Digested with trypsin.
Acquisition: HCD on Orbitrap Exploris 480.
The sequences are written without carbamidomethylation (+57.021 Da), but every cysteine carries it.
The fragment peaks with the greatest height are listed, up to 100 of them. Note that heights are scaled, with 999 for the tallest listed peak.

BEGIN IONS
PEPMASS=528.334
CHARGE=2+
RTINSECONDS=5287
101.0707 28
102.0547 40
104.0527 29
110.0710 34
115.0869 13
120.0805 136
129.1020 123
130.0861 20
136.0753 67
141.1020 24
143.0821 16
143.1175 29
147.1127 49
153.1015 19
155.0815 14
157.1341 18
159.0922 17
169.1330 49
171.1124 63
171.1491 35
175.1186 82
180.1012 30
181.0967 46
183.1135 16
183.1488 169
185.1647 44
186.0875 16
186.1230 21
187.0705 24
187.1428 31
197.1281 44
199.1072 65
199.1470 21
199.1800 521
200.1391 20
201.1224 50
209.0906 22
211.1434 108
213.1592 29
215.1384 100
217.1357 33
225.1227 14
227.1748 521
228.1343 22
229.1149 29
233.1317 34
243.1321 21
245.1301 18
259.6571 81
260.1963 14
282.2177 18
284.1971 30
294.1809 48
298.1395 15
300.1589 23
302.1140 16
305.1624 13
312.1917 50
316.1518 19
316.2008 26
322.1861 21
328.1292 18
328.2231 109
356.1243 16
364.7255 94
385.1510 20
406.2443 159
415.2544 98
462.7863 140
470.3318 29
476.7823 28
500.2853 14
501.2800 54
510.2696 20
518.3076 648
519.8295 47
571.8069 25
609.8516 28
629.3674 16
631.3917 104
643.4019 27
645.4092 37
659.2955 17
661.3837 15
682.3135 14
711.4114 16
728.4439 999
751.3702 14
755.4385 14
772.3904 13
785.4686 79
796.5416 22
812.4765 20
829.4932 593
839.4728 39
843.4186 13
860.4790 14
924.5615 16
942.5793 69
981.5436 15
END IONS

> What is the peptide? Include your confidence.
ILTPIPVFR
Chance of being right: 99%

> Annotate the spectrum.
imm F	120.08
int PV-CO	169.13
int TP-CO	171.11
y1	175.12
int TP-H2O	181.10
int PI-CO	183.15
int LT-CO	187.14
int PV	197.13
int TP	199.11
a2	199.18
int PI	211.14
int LT	215.14
b2	227.17
y4^2+	259.66
int LTP-H2O	294.18
y2-NH3	305.16
int LTP	312.19
y5^2+	316.20
y2	322.19
b3	328.22
y6^2+	364.73
y7-H2O^2+	406.24
y8-H2O^2+	462.79
y4-NH3	501.28
y4	518.31
y5	631.39
y6-NH3	711.41
y6	728.44
y7	829.49
y8-H2O	924.56
y8	942.58

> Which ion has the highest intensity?
m/z 728.4439 is y6: the last 6 residues (PIPVFR), charge 1+.